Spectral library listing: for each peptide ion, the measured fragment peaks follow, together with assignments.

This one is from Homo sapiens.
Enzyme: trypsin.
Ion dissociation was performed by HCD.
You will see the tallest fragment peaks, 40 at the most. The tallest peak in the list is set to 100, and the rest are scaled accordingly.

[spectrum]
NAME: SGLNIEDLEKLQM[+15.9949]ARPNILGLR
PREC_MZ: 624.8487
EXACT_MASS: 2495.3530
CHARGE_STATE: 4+
peak_mz,rel. int. (%),Annotation
129.1027,36,
175.1194,28,y1
200.1400,70,LN-CO internal
228.1349,68,LN internal
240.1349,31,b3-H2O
258.1454,40,b3
284.0105,35,
327.1685,24,
355.1613,26,b4-NH3
372.1873,27,b4
505.3140,25,y9²⁺
546.8382,33,y10-CH4SO²⁺
578.8352,27,y10²⁺
607.0259,30,
610.8650,63,y11-CH4SO²⁺
628.3582,51,y16³⁺
642.8665,43,y11²⁺
644.0402,39,
650.0453,33,
665.3683,24,
665.7033,62,
667.4087,100,y12-CH4SO²⁺
671.3702,52,y17³⁺
699.4091,67,y12²⁺
709.0694,40,y18³⁺
731.4584,74,y13-CH4SO²⁺
747.0805,29,y19³⁺
763.4554,47,y13²⁺
763.9599,49,y13²⁺ 13C
782.4951,35,y7
795.9756,55,y14-CH4SO²⁺
827.9789,30,y14²⁺
852.5175,23,y15-CH4SO²⁺
853.0242,28,y15-CH4SO²⁺ 13C
884.5126,27,y15²⁺
910.0319,45,y16-CH4SO²⁺
942.0315,25,y16²⁺
974.5545,46,y17-CH4SO²⁺
1006.5663,25,y17²⁺
1007.0620,34,y17²⁺ 13C
Estimated probability: 0.99